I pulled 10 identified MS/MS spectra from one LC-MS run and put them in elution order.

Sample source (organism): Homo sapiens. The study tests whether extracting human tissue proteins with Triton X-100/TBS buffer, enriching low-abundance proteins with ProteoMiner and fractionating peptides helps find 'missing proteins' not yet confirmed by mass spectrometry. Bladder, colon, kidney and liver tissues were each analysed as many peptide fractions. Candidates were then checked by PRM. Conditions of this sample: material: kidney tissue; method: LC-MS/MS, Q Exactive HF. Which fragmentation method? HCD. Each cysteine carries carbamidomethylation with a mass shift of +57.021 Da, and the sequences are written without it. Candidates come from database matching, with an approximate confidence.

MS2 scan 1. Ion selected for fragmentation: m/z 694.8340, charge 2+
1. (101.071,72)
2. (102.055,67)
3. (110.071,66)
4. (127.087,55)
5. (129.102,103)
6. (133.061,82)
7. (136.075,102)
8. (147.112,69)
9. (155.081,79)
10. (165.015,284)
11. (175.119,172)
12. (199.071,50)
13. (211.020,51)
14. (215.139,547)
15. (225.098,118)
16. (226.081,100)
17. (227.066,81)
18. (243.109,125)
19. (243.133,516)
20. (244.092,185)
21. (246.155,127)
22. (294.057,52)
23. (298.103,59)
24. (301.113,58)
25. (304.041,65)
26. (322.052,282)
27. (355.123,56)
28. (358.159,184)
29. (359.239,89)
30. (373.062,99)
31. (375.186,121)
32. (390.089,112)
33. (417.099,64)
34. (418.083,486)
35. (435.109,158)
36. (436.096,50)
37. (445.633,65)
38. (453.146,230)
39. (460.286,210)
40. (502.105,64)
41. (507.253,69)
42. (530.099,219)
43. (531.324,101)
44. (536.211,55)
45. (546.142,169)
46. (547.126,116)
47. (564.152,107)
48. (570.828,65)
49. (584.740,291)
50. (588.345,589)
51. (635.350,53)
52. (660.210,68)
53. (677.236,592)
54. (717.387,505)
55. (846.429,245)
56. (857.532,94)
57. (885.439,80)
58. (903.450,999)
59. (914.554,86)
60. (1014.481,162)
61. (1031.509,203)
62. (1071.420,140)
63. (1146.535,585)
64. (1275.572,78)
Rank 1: LEDQGEEGATLAR [confident, 99%]
Bond coverage: 12 of 12; Protein match: 1-phosphatidylinositol 4,5-bisphosphate phosphodiesterase delta-3 (PLCD3, Q8N3E9); Neutral mass: 1387.653 Da
Annotated peaks: Imm-Q = 101.071, Imm-E = 102.055, y(1) = 175.119, a(2) = 215.139, b(2) = 243.133, internal DQ = 244.092, y(2) = 246.155, internal DQG = 301.113, b(3) = 358.159, y(3) = 359.239, y(4) = 460.286, y(10)-H2O++ = 507.253, y(5) = 531.324, y(6) = 588.345, y(7) = 717.387, y(8) = 846.429, y(9)-H2O = 885.439, y(9) = 903.450, y(10)-NH3 = 1014.481, y(10) = 1031.509, y(11) = 1146.535, y(12) = 1275.572

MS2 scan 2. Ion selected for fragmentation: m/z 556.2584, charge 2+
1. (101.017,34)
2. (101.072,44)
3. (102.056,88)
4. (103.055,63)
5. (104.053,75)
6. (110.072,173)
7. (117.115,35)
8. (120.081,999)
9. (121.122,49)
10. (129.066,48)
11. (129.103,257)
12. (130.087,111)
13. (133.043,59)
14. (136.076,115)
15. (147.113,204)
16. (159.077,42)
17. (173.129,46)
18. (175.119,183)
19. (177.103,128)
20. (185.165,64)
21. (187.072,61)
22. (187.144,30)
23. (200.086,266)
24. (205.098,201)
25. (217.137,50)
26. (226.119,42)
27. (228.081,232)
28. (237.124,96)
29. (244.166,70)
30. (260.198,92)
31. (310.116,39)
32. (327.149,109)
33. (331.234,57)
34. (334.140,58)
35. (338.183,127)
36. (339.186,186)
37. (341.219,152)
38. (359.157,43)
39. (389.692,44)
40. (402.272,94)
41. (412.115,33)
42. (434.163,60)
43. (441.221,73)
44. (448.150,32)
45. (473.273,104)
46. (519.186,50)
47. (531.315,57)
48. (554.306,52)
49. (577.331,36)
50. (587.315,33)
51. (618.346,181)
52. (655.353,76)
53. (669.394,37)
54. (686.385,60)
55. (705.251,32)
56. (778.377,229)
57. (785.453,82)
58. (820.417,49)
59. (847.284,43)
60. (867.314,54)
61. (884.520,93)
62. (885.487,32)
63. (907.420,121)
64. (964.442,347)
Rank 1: FGECSEAAIK [confident, 99%]
Bond coverage: 9 of 9; Protein match: AP-3 complex subunit mu-1 (AP3M1, Q9Y2T2); Neutral mass: 1110.502 Da
Annotated peaks: Imm-E = 102.056, Imm-F = 120.081, y(1)-H2O = 129.103, y(1)-NH3 = 130.087, Imm-C(cam) = 133.043, y(1) = 147.113, internal GE-CO = 159.077, a(2) = 177.103, internal GE = 187.072, b(2) = 205.098, y(2) = 260.198, y(3) = 331.234, b(3) = 334.140, internal SEAA = 359.157, y(7)++ = 389.692, y(4) = 402.272, internal CSEA = 448.150, y(5) = 531.315, y(6) = 618.346, y(7) = 778.377, y(8) = 907.420, y(9) = 964.442

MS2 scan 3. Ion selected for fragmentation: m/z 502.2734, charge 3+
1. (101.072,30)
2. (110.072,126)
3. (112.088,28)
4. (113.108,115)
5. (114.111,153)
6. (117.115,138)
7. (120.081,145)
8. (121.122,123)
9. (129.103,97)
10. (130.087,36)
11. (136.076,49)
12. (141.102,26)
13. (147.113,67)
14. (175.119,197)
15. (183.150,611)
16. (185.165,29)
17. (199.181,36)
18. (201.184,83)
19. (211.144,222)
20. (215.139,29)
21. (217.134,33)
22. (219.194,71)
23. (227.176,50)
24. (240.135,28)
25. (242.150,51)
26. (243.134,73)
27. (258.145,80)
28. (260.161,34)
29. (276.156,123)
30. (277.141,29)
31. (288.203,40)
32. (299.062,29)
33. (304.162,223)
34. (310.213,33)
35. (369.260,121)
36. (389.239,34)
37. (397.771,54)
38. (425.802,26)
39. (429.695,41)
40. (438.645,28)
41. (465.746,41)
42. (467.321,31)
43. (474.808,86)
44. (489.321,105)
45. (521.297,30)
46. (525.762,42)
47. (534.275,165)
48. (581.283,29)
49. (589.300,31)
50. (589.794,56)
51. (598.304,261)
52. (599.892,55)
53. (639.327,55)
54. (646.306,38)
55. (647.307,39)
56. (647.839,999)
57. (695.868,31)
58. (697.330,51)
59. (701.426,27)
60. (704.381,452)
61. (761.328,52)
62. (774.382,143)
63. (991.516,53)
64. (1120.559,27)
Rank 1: PIVQHRPMLEER [confident, 99%]
Bond coverage: 8 of 11; Protein match: Signal transducer and activator of transcription 3 (STAT3, P40763); Neutral mass: 1503.798 Da
Annotated peaks: Imm-Q = 101.072, Imm-H = 110.072, Imm-R-NH3 = 112.088, y(1) = 175.119, a(2) = 183.150, b(2) = 211.144, internal LE-CO = 215.139, internal LE = 243.134, y(2) = 304.162, b(3) = 310.213, y(7)++ = 465.746, internal VQHR = 521.297, y(8)-NH3++ = 525.762, y(8)++ = 534.275, y(9)-H2O++ = 589.300, y(9)-NH3++ = 589.794, y(9)++ = 598.304, y(10)-NH3++ = 639.327, y(10)++ = 647.839, y(11)-NH3++ = 695.868, y(11)++ = 704.381, y(6) = 774.382

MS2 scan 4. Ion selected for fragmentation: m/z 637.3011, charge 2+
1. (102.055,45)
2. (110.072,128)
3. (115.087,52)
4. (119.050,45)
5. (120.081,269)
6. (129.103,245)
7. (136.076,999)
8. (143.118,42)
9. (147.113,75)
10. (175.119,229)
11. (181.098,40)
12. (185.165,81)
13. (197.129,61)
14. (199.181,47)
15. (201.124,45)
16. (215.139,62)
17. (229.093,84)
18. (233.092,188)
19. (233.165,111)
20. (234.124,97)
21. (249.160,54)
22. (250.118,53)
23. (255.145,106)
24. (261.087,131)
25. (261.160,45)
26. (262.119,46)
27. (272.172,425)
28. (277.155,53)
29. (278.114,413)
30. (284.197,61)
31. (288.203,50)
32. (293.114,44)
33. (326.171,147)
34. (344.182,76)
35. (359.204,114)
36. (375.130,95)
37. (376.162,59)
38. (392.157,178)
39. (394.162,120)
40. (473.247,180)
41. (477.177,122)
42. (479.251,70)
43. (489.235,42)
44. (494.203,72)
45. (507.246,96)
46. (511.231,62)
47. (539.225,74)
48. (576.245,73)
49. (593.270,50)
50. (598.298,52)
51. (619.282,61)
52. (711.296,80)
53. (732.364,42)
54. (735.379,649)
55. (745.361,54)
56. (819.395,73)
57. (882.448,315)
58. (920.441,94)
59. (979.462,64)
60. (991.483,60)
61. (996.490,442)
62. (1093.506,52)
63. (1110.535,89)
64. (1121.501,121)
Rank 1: YNNFVYNSPR [confident, 99%]
Bond coverage: 8 of 9; Protein match: Actin nucleation-promoting factor WASL (WASL, O00401); Neutral mass: 1272.588 Da
Annotated peaks: Imm-F = 120.081, Imm-Y = 136.076, y(1) = 175.119, internal NN = 229.093, internal NF-CO = 234.124, a(2) = 250.118, y(2)-NH3 = 255.145, b(2)-NH3 = 261.087, internal NF = 262.119, y(2) = 272.172, b(2) = 278.114, y(3) = 359.204, b(3)-NH3 = 375.130, internal NNF = 376.162, b(3) = 392.157, y(4) = 473.247, a(4) = 511.231, b(4) = 539.225, y(5)-NH3 = 619.282, y(6) = 735.379, y(7) = 882.448, y(8)-NH3 = 979.462, y(8) = 996.490, y(9)-NH3 = 1093.506, y(9) = 1110.535

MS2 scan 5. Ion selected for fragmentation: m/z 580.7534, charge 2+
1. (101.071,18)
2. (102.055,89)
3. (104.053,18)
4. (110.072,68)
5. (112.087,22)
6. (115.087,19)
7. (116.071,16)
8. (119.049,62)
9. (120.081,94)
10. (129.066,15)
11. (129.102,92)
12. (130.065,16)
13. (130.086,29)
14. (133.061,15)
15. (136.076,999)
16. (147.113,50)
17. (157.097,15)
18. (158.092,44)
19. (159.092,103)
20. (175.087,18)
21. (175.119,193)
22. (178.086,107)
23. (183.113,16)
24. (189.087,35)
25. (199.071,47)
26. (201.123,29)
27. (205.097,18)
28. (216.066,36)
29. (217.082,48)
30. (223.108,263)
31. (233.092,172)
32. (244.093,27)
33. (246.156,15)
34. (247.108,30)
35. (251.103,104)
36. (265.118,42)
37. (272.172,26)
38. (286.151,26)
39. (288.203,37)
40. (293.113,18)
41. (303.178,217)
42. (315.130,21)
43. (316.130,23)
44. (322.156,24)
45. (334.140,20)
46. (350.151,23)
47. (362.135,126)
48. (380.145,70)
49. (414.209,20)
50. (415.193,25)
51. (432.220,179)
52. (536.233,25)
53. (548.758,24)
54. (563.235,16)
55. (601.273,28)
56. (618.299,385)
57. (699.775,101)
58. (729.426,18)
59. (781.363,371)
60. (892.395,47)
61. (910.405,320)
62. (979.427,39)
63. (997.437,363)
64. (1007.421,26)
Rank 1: YSEYWEGAR [confident, 99%]
Bond coverage: 8 of 8; Protein match: Pyruvate carboxylase, mitochondrial (PC, P11498); Neutral mass: 1159.492 Da
Annotated peaks: internal GA-CO = 101.071, Imm-E = 102.055, Imm-R-NH3 = 112.087, internal GA = 129.066, Imm-Y = 136.076, y(1)-NH3 = 158.092, Imm-W = 159.092, y(1) = 175.119, internal SE-CO = 189.087, internal SE-H2O = 199.071, internal SE = 217.082, a(2) = 223.108, b(2)-H2O = 233.092, y(2) = 246.156, b(2) = 251.103, internal EY-CO = 265.118, y(3)-NH3 = 286.151, internal EY = 293.113, y(3) = 303.178, internal WE = 316.130, internal YW-CO = 322.156, internal YW = 350.151, b(3)-H2O = 362.135, b(3) = 380.145, y(4)-H2O = 414.209, y(4)-NH3 = 415.193, y(4) = 432.220, y(5)-NH3 = 601.273, y(5) = 618.299, y(6) = 781.363, y(7)-H2O = 892.395, y(7) = 910.405, y(8)-H2O = 979.427, y(8) = 997.437

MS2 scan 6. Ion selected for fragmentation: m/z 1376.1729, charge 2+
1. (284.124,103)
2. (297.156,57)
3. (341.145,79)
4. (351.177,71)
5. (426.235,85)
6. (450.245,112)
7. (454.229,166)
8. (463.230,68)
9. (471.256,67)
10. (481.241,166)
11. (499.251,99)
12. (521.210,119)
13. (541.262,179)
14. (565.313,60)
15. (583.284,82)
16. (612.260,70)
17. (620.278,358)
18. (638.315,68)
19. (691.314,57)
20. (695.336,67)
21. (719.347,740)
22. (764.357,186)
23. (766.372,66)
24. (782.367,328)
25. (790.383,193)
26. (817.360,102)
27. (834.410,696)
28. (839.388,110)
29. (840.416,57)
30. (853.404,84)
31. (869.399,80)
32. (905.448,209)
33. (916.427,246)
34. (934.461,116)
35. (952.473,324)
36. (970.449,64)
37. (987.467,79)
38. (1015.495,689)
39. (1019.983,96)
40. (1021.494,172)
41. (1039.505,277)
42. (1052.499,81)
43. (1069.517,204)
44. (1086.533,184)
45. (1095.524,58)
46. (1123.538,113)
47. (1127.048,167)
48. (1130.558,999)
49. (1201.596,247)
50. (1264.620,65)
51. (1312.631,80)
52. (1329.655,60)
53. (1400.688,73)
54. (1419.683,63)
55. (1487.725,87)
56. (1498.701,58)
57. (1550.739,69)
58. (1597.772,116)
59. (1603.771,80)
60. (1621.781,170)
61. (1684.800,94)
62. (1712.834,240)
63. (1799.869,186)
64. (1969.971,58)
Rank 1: VASGPSPGEGISPQSAQAPQAPGDNHVVP [probable, 90%]
Bond coverage: 13 of 28; Protein match: Major vault protein (MVP, Q14764); Neutral mass: 2750.331 Da
Annotated peaks: internal PGE = 284.124, b(4)-H2O = 297.156, internal PGEG = 341.145, internal NHV = 351.177, internal ISPQ = 426.235, internal NHVV = 450.245, internal PGEGI = 454.229, a(6) = 471.256, b(6)-H2O = 481.241, b(6) = 499.251, internal PGDNH = 521.210, internal PGEGIS = 541.262, y(5) = 565.313, internal PQSAQA = 583.284, internal PGDNHV = 620.278, y(7)-H2O = 719.347, b(9)-H2O = 764.357, b(9) = 782.367, y(8) = 834.410, b(10) = 839.388, y(9) = 905.448, b(11)-H2O = 934.461, b(11) = 952.473, y(10)-H2O = 1015.495, b(12)-H2O = 1021.494, b(12) = 1039.505, y(22)-H2O++ = 1069.517, y(23)++ = 1127.048, y(11) = 1130.558, y(12) = 1201.596, b(14) = 1264.620, y(13)-NH3 = 1312.631, y(13) = 1329.655, y(14) = 1400.688, y(15) = 1487.725, b(17) = 1550.739, y(16)-H2O = 1597.772, b(18)-H2O = 1603.771, b(18) = 1621.781, y(17) = 1712.834, y(18) = 1799.869, y(20) = 1969.971

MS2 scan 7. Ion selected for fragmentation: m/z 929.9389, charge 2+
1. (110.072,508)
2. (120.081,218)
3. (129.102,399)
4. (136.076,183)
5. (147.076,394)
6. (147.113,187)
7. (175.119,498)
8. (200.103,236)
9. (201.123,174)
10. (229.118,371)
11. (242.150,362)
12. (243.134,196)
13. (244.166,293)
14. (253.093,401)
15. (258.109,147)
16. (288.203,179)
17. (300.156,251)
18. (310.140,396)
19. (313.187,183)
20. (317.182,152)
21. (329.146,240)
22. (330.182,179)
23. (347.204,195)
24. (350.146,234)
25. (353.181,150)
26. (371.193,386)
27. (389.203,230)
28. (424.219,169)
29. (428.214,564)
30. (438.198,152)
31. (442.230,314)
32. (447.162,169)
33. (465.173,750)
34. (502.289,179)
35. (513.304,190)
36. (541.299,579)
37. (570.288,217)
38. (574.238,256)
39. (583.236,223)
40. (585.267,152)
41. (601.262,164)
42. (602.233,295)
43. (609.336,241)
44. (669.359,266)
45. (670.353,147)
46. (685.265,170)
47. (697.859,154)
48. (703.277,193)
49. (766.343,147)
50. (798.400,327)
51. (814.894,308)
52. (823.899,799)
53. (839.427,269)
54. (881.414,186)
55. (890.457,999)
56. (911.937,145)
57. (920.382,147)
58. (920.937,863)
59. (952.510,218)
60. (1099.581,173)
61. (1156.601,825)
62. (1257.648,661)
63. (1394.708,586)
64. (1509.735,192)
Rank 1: PDHDHTGFLTEYVATR [confident, 99%]
Bond coverage: 12 of 15; Protein match: Mitogen-activated protein kinase 1 (MAPK1, P28482); Neutral mass: 1857.863 Da
Annotated peaks: Imm-H = 110.072, Imm-F = 120.081, Imm-Y = 136.076, y(1) = 175.119, internal DH = 253.093, y(3) = 347.204, b(3) = 350.146, b(4)-H2O = 447.162, b(4) = 465.173, y(10)-NH3++ = 570.288, a(5) = 574.238, b(5) = 602.233, y(5) = 609.336, b(6)-H2O = 685.265, y(12)++ = 697.859, b(6) = 703.277, y(14)-H2O++ = 814.894, y(14)++ = 823.899, y(7) = 839.427, y(15)++ = 881.414, precursor-H2O++ = 920.937, y(8) = 952.510, y(9) = 1099.581, y(10) = 1156.601, y(11) = 1257.648, y(12) = 1394.708, y(13) = 1509.735

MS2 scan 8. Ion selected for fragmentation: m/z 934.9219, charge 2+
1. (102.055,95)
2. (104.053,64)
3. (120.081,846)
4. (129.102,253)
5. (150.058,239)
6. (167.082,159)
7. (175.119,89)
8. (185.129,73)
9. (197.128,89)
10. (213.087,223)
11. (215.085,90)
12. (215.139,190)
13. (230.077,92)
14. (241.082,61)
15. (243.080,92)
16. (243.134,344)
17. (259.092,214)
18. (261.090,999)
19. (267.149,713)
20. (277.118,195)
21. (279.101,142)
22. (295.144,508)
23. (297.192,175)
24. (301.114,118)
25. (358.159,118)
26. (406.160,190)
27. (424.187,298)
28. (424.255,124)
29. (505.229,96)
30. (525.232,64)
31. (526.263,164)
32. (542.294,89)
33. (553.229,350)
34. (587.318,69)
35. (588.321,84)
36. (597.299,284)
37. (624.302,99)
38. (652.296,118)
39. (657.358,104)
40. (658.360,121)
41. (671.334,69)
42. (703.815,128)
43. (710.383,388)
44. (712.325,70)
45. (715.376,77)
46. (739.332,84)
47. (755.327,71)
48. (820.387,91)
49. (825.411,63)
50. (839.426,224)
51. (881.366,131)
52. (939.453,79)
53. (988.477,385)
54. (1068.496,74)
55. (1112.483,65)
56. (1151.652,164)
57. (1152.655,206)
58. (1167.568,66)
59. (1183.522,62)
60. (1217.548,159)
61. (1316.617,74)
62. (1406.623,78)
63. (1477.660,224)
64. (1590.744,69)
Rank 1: FFEEVNDPAKNDALEM [confident, 99%]
Bond coverage: 10 of 15; Protein match: Very long-chain specific acyl-CoA dehydrogenase, mitochondrial (ACADVL, P49748); Neutral mass: 1867.829 Da
Annotated peaks: Imm-E = 102.055, Imm-M = 104.053, Imm-F = 120.081, y(1) = 150.058, internal AL = 185.129, internal DP = 213.087, internal LE-CO = 215.139, internal ND = 230.077, internal EE-H2O = 241.082, internal LE = 243.134, internal EE = 259.092, y(2)-H2O = 261.090, a(2) = 267.149, internal FE = 277.118, y(2) = 279.101, b(2) = 295.144, internal PAK = 297.192, internal NDA = 301.114, internal EEV = 358.159, internal FEE = 406.160, b(3) = 424.187, internal FEEV = 505.229, a(4) = 525.232, internal PAKND = 526.263, b(4) = 553.229, internal PAKNDA = 597.299, a(5) = 624.302, b(5) = 652.296, b(12)++ = 703.815, b(13)++ = 739.332, y(7) = 820.387, b(7) = 881.366, y(9) = 988.477, y(11) = 1217.548, y(12) = 1316.617, b(12) = 1406.623, b(13) = 1477.660, b(14) = 1590.744

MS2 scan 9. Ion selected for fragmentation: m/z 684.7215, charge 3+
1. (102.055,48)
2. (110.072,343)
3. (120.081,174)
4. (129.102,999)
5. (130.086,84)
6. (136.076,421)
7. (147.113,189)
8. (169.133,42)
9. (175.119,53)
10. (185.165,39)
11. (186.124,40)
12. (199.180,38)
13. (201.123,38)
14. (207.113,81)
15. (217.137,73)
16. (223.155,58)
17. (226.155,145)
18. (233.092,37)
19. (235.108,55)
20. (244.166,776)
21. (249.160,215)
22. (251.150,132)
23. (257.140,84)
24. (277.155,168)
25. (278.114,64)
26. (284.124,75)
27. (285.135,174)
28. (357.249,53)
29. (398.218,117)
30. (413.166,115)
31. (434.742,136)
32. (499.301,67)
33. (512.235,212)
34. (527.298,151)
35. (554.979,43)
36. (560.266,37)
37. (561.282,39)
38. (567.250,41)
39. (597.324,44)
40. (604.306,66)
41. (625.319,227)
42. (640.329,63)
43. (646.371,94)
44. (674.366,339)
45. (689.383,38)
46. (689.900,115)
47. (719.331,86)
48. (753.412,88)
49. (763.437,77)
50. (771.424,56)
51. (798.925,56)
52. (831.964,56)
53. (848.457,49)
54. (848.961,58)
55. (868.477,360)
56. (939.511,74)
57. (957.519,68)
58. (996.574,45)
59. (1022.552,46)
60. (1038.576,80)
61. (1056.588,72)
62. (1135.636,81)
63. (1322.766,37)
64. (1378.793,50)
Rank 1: YLIHFPVSVKPGEEVIPK [confident, 99%]
Bond coverage: 12 of 17; Neutral mass: 2051.143 Da
Annotated peaks: Imm-E = 102.055, Imm-H = 110.072, Imm-F = 120.081, y(1)-H2O = 129.102, y(1)-NH3 = 130.086, Imm-Y = 136.076, y(1) = 147.113, internal IH-CO = 223.155, y(2)-H2O = 226.155, y(2) = 244.166, a(2) = 249.160, internal IH = 251.150, internal HF-CO = 257.140, b(2) = 277.155, internal PGE = 284.124, internal HF = 285.135, y(3) = 357.249, internal IHF = 398.218, internal PGEE = 413.166, y(8)++ = 434.742, a(4) = 499.301, internal PGEEV = 512.235, b(4) = 527.298, y(15)+++ = 554.979, internal PGEEVI = 625.319, a(5) = 646.371, b(5) = 674.366, y(13)++ = 689.900, b(6)-H2O = 753.412, y(14)++ = 763.437, b(6) = 771.424, b(14)++ = 798.925, y(15)++ = 831.964, b(15)++ = 848.457, b(15)++ isotope = 848.961, y(8) = 868.477, b(8)-H2O = 939.511, b(8) = 957.519, y(9) = 996.574, b(9)-H2O = 1038.576, b(9) = 1056.588, y(13) = 1378.793

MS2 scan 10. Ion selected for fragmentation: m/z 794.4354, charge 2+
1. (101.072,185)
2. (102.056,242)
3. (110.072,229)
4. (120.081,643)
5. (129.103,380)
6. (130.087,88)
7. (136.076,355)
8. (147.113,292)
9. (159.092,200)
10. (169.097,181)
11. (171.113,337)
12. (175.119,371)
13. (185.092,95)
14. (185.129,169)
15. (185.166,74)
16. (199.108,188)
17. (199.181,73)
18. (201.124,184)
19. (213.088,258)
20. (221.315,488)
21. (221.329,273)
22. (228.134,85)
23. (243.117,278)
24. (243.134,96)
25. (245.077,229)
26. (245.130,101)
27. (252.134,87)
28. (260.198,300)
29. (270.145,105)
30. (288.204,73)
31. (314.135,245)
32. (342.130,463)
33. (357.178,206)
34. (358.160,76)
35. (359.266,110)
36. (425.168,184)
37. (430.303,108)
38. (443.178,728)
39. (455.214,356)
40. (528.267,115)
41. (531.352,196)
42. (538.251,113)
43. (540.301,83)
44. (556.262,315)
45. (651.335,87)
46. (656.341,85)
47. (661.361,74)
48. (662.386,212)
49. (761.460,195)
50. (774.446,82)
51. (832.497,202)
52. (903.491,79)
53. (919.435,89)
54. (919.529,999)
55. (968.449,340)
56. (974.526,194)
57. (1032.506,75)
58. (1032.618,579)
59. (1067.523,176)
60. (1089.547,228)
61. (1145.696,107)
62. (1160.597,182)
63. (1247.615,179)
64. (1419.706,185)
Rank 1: TPDELLSAVMTAVLK [confident, 99%]
Bond coverage: 13 of 14; Protein match: 3-ketoacyl-CoA thiolase, peroxisomal (ACAA1, P09110); Neutral mass: 1586.856 Da
Annotated peaks: Imm-E = 102.056, y(1)-H2O = 129.103, y(1)-NH3 = 130.087, y(1) = 147.113, a(2) = 171.113, b(2) = 199.108, y(2) = 260.198, b(3) = 314.135, internal PDE = 342.130, internal DEL = 358.160, y(3) = 359.266, b(4)-H2O = 425.168, y(4) = 430.303, b(4) = 443.178, internal PDEL = 455.214, a(5) = 528.267, y(5) = 531.352, b(5)-H2O = 538.251, b(5) = 556.262, b(6)-H2O = 651.335, y(6) = 662.386, y(7) = 761.460, y(8) = 832.497, y(9) = 919.529, y(10) = 1032.618, y(11) = 1145.696